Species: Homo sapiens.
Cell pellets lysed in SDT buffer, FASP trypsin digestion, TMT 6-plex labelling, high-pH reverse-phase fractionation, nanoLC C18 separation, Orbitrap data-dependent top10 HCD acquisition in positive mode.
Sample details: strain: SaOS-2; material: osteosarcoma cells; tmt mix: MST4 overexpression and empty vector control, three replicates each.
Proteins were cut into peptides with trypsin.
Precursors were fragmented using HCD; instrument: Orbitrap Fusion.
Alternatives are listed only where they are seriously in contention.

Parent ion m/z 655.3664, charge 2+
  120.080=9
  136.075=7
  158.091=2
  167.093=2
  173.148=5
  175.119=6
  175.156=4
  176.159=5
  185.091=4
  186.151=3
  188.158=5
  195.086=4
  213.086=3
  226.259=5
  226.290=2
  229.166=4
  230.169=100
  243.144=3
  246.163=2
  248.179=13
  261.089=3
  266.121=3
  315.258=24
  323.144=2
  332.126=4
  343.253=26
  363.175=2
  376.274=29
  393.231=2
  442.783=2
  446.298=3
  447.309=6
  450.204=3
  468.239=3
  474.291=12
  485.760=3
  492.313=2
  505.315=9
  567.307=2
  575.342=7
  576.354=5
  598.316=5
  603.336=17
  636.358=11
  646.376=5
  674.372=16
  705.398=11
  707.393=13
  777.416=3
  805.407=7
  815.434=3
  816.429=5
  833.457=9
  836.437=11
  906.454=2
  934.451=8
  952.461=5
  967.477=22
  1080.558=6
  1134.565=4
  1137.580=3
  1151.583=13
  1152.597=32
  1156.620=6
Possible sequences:
1. (tmt)-IMEAMEK(tmt) | 0.99
Chemical formula: C51[13C]8H102N10[15N]2O16S2; Precursor error: -0.4 ppm; Intensity explained: 59%; Protein: Peptidyl-prolyl cis-trans isomerase NIMA-interacting 4 (PIN4, Q9Y237); Species: Homo sapiens
Marked peaks: 230.169 -> whole tag | 315.258 -> a1 | 332.126 -> int(MEA) | 343.253 -> b1 | 376.274 -> y1 | 446.298 -> a2 | 474.291 -> b2 | 505.315 -> y2 | 575.342 -> a3 | 603.336 -> b3 | 636.358 -> y3 | 646.376 -> a4 | 674.372 -> b4 | 707.393 -> y4 | 777.416 -> a5 | 805.407 -> b5 | 836.437 -> y5 | 906.454 -> a6 | 934.451 -> b6 | 967.477 -> y6